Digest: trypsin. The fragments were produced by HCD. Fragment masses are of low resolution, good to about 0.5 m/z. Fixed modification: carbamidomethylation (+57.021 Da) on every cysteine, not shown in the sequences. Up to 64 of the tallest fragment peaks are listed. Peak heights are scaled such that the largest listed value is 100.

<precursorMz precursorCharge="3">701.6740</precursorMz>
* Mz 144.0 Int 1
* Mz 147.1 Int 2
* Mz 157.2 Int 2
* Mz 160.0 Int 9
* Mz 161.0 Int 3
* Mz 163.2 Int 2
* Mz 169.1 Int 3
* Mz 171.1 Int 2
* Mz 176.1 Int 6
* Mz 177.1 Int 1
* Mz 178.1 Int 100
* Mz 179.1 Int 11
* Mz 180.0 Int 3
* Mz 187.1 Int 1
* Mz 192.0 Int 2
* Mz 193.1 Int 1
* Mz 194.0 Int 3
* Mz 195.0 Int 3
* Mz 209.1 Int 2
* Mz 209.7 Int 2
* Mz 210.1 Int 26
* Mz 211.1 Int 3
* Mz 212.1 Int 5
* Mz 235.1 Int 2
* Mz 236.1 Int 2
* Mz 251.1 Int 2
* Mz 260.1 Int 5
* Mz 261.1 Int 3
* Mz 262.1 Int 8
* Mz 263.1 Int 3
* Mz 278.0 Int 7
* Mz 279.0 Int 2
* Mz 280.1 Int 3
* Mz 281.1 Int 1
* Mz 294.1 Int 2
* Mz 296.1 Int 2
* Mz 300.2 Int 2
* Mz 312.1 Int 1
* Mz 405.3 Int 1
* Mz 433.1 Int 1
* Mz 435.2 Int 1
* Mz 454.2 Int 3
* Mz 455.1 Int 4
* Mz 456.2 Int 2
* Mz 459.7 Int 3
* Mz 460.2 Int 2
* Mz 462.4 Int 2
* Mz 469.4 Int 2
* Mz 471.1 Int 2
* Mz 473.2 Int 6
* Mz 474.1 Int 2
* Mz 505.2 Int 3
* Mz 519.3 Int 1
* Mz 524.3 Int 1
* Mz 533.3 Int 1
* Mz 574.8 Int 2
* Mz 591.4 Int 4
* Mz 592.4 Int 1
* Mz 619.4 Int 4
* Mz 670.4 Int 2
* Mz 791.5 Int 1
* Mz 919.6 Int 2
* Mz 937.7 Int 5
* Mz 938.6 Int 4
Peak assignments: y2 262.1 | y6 670.4 | y9 937.7 | y9^2 469.4 | b5 619.4
Possible identities:
- LACHHPSDFTPAVHASLDK | 90%
Modified residues: only the fixed ones
Theoretical neutral mass: 2102.0004 Da
Precursor error: -0.1 ppm
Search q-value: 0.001
Measured neutral mass: 2102.000 Da
Peptide ends: one end was not made by the enzyme
Order not shown by the fragments: L1-H5, P6-T10, P11-V13, H14-L17, D18-K19